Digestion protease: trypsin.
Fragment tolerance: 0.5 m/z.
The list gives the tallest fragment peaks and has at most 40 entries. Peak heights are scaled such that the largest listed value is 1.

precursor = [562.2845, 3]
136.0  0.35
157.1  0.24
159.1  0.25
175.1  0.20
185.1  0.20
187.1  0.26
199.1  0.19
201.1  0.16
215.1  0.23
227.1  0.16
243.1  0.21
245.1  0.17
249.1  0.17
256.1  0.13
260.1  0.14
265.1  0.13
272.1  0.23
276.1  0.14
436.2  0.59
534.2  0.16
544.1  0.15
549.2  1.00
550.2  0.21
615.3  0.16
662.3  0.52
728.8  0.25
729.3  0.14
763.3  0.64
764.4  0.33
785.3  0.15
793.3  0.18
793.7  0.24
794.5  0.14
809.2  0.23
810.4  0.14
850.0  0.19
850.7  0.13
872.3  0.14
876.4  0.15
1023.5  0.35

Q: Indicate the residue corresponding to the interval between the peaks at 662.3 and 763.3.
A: Difference 101.0, in line with threonine (T) (residue mass 101.0).

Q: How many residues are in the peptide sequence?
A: Length: 14 residues.

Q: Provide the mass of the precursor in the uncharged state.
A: 1683.832 Da [(m/z − 1.00728) × 3].

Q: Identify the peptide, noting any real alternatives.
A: GTDEMKFITILC(cam)TR
Confidence: 99%

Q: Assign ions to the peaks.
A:
157.1: y1-H2O
159.1: b2
175.1: y1
256.1: b3-H2O
276.1: y2
436.2: y3
534.2: b5
549.2: y4
550.2: y4 iso1
662.3: y5
763.3: y6
764.4: y6 iso1
809.2: b7
810.4: b7 iso1
876.4: y7
1023.5: y8

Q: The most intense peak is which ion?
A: The signal at m/z 549.2 is annotated y4: the last 4 residues (LCTR), charge 1+.